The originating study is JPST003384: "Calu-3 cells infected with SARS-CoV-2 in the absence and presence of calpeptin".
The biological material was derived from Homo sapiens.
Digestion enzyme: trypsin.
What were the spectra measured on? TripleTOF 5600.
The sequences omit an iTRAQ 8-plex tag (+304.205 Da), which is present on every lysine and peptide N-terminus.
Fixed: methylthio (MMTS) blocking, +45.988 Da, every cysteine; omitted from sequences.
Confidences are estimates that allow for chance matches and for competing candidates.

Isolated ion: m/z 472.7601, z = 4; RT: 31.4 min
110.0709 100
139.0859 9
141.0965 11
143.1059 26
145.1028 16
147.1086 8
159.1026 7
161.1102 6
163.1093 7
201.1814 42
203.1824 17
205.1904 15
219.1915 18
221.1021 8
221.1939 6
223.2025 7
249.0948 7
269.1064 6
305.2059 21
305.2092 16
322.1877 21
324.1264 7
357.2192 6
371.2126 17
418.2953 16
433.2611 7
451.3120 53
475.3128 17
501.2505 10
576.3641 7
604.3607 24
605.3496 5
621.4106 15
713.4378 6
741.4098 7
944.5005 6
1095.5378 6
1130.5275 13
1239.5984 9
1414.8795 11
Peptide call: IGEHMEEHGIK
Estimated confidence: high
Chemical formula: C68[13C]14H134N22[15N]2O24S; Calculated mass: 1887.0134 Da; Precursor mass error: -1.1 ppm; Share of listed intensity explained: 51%; Bond coverage: 8 of 10; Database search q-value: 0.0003; Measured neutral mass: 1887.011 Da
Labelled peaks:
imm. H: 110.0709
internal HM: 269.1064
tag ion: 305.2092
internal GEH: 324.1264
b4++: 371.2126
b1: 418.2953
y1: 451.3120
b2: 475.3128
b6++: 501.2505
a3: 576.3641
b3: 604.3607
y3: 621.4106
b4: 741.4098
p++: 944.5005
b7: 1130.5275